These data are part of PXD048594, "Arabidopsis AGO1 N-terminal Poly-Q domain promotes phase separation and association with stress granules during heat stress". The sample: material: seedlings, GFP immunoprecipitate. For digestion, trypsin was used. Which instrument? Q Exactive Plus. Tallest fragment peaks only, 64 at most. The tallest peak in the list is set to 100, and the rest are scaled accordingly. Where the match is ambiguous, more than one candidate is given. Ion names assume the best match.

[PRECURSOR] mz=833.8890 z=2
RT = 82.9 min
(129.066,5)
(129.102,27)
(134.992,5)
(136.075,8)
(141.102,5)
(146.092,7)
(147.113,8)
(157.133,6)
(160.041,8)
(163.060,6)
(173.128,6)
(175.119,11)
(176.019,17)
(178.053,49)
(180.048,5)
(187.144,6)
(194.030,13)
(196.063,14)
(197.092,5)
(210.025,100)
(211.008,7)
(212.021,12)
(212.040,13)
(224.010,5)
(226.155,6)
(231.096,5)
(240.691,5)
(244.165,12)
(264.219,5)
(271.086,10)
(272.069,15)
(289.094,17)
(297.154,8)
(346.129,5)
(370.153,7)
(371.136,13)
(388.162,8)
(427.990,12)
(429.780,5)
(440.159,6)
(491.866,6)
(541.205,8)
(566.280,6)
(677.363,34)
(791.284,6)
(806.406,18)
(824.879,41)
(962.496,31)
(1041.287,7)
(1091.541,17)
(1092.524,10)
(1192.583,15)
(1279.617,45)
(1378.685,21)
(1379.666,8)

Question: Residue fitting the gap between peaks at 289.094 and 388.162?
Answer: The observed gap, 99.068, agrees with the residue mass of valine (V), 99.068.

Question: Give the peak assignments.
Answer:
| m/z | ion |
|---|---|
| 136.08 | Imm-Y |
| 175.12 | y1 |
| 231.10 | int(TE) |
| 271.09 | b2-H2O |
| 272.07 | b2-NH3 |
| 289.09 | b2 |
| 370.15 | b3-H2O |
| 371.14 | b3-NH3 |
| 388.16 | b3 |
| 677.36 | y5 |
| 806.41 | y6 |
| 824.88 | parent-H2O²⁺ |
| 962.50 | y8 |
| 1091.54 | y9 |
| 1192.58 | y10 |
| 1279.62 | y11 |
| 1378.69 | y12 |

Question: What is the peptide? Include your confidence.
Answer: QC[Carbamidomethyl]VSTEGVEPEYIR [confident]

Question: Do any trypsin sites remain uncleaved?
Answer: None.